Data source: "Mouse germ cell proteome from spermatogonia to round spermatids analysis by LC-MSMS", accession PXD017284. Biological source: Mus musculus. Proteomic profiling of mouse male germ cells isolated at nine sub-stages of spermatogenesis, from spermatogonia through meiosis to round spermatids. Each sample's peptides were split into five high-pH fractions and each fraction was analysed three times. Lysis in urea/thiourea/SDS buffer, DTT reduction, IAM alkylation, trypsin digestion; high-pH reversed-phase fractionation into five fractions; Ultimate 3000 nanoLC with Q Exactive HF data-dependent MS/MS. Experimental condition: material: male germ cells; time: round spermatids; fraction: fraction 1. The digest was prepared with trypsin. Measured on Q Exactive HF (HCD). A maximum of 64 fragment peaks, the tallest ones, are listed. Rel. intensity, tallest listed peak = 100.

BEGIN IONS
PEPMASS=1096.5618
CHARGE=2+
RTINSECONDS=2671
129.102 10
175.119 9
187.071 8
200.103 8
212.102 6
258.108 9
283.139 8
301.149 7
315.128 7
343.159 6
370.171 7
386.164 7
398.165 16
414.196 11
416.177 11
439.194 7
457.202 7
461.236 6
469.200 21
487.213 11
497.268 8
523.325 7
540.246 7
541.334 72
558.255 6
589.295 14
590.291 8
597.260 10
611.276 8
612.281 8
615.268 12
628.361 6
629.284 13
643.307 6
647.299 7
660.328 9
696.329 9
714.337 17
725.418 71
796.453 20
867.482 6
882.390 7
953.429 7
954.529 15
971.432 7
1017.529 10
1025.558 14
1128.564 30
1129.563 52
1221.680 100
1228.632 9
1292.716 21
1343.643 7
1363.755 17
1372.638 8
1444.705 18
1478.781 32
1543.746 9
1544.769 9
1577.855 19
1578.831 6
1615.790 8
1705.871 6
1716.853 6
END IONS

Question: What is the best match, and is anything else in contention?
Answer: DAAGTAQVDAAPVASAAPSPPVTK [0.99]

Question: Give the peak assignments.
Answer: y1-H2O 129.10; b2 187.07; internal AQ 200.10; b3 258.11; internal TAQ-H2O 283.14; internal TAQ 301.15; b4 315.13; internal QVD 343.16; b5-H2O 398.17; internal AQVD 414.20; b5 416.18; b6-H2O 469.20; b6 487.21; internal PVASAA 497.27; y5-H2O 523.33; y5 541.33; b7-H2O 597.26; b7 615.27; y6 628.36; b8-H2O 696.33; b8 714.34; y7 725.42; y8 796.45; y9 867.48; b10-H2O 882.39; b11-H2O 953.43; y10 954.53; b11 971.43; y11 1025.56; y13 1221.68; y14 1292.72; y15 1363.76; y16 1478.78; y17 1577.86

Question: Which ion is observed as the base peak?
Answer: The peak at m/z 1221.680 is y13: the last 13 residues (PVASAAPSPPVTK), charge 1+.

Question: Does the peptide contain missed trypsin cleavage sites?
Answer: There are none.

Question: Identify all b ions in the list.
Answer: b2, b3, b4, b5, b6, b7, b8 and b11.